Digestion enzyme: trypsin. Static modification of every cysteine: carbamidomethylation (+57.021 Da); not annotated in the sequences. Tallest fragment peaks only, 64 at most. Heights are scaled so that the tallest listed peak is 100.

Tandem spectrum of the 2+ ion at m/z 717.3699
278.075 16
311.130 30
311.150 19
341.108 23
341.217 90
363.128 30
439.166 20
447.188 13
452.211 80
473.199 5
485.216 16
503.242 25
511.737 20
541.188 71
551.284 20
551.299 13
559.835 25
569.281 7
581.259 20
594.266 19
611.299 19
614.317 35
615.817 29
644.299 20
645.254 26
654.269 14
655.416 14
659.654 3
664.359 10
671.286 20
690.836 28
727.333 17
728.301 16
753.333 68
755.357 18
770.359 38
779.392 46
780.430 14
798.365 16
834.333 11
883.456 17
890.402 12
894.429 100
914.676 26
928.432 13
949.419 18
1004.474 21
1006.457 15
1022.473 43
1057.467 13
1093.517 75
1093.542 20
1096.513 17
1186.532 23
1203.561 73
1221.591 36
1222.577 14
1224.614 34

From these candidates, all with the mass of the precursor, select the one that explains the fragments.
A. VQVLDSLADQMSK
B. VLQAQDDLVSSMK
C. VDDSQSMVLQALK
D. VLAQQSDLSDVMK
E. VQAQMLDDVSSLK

Which one? B, VLQAQDDLVSSMK.

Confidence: very strong, 99%
Annotated peaks: 452.211 = y(4)+; 551.284 = y(5)+; 664.359 = y(6)+; 779.392 = y(7)+; 894.429 = y(8)+; 1022.473 = y(9)+; 511.737 = y(9)++; 1093.517 = y(10)+; 1221.591 = y(11)+; 611.299 = y(11)++; 341.217 = b(3)+; 770.359 = b(7)+; 883.456 = b(8)+; 1004.474 = y(9)-H2O+; 1203.561 = y(11)-H2O+; 753.333 = b(7)-NH3+